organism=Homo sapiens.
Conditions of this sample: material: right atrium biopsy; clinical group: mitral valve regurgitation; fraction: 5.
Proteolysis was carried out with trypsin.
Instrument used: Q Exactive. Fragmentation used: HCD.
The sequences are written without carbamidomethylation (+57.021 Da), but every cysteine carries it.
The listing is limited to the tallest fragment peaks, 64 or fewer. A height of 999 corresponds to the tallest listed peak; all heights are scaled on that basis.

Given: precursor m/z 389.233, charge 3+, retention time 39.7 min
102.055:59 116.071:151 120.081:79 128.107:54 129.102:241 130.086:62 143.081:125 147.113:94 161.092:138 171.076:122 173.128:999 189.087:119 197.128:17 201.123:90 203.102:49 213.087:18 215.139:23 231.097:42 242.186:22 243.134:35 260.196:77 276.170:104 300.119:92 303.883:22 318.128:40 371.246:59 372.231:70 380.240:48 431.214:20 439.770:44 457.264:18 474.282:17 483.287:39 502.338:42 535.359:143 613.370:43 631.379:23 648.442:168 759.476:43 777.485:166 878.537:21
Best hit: SLSTELFKLK (prob. 0.50); or SLSTELFKIK (prob. 0.50)
The I/L forms fit the peaks equally well.
Annotated peaks for the first candidate: immonium E (102.06), immonium F (120.08), y1-H2O+ (129.10), y1-NH3+ (130.09), y1+ (147.11), internal-ST-CO (161.09), internal-ST-H2O (171.08), a2+ (173.13), internal-ST (189.09), b2+ (201.12), internal-TE-CO (203.10), internal-TE-H2O (213.09), internal-EL-CO (215.14), internal-TE (231.10), y2-H2O+ (242.19), internal-EL (243.13), y2+ (260.20), internal-FK (276.17), internal-STE-H2O (300.12), internal-STE (318.13), y6-H2O++ (380.24), internal-LSTE (431.21), y7++ (439.77), y8-H2O++ (474.28), y8++ (483.29), internal-LFKL (502.34), y4+ (535.36), y5+ (648.44), y6-H2O+ (759.48), y6+ (777.49), y7+ (878.54)